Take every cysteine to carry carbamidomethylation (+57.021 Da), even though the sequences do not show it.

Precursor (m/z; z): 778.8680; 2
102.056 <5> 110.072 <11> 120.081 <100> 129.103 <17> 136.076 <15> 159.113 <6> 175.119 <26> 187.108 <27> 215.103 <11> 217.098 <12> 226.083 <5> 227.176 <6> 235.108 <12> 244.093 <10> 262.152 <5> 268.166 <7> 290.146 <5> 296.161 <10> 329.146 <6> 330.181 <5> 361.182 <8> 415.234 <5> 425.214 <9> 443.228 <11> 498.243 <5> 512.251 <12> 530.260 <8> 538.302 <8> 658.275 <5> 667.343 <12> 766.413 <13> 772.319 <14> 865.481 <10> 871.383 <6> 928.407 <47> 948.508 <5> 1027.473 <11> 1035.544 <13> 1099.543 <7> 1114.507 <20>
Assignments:
175.119: y1
290.146: y2
361.182: y3
498.243: y4
658.275: y5
772.319: y6
871.383: y7
928.407: y8
1027.473: y9
1114.507: y10
296.161: b3
443.228: b4
530.260: b5
425.214: b4-18
512.251: b5-18
268.166: a3
415.234: a4
159.113: internal SV-28
187.108: internal SV
217.098: internal FS-18
235.108: internal FS
110.072: imm. H
120.081: imm. F
Best candidate: [-17.0265]-QALFSVGVNCHADR
Match confidence: confident
Modifications: cyclisation to pyroglutamate on the N-terminus | Formula: C66H101N21O21S | Calculated mass: 1555.7202 Da | Error: +0.8 ppm | Backbone bonds with an ion: 11 of 13 | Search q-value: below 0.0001 | Residues whose order the peaks leave open: Q1-L3

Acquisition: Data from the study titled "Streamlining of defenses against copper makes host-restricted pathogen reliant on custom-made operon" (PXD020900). Derived from Bordetella bronchiseptica. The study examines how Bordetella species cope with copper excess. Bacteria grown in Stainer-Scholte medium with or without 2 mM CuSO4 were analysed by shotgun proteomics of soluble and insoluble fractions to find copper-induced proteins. Sample conditions: material: cells; medium: Stainer-Scholte medium. Enzyme used for proteolysis: trypsin. Instrument of acquisition: Q Exactive.